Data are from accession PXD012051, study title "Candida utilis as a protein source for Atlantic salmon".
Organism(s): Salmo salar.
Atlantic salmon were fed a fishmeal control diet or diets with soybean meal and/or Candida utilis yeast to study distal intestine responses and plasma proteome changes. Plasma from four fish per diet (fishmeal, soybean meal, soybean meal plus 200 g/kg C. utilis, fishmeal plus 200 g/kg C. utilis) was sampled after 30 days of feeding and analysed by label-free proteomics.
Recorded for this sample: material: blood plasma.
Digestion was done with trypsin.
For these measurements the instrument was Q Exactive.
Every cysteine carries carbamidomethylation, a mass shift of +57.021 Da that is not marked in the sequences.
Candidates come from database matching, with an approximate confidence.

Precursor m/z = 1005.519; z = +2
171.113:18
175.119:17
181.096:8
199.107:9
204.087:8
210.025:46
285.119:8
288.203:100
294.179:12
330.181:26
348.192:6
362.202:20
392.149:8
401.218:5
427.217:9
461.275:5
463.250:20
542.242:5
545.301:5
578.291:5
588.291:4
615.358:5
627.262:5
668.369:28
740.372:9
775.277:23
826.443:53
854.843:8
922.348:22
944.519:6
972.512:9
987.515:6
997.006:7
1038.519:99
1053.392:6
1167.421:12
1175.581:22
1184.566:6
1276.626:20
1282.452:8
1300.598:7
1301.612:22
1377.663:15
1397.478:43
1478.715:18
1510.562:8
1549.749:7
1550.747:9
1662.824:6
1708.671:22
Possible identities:
- FSILATTTHPDGTPAPDLR: firm
PTMs: none
Molecular formula: C89H140N24O29
Theoretical neutral mass: 2009.0218 Da
Matched intensity: 58%
Backbone bonds with an ion: 11 of 18
Identified fragments: y1 +R 175.119; y2 +L 288.203; y6 668.369; y8 +GT 826.443; y10 +PD 1038.519; y11 +H 1175.581; y11(2+) 588.291; y12 +T 1276.626; y13 +T 1377.663; y14 +T 1478.715; y15 +A 1549.749; y16 +L 1662.824; b3 +FSI 348.192; b4 +L 461.275; b9 972.512; b3-18 330.181; b6-18 615.358; a9 944.519; prec-17(2+) 997.006; internal-TP-28 171.113; internal-TP-18 181.096; internal-TP 199.107; y15 iso1 1550.747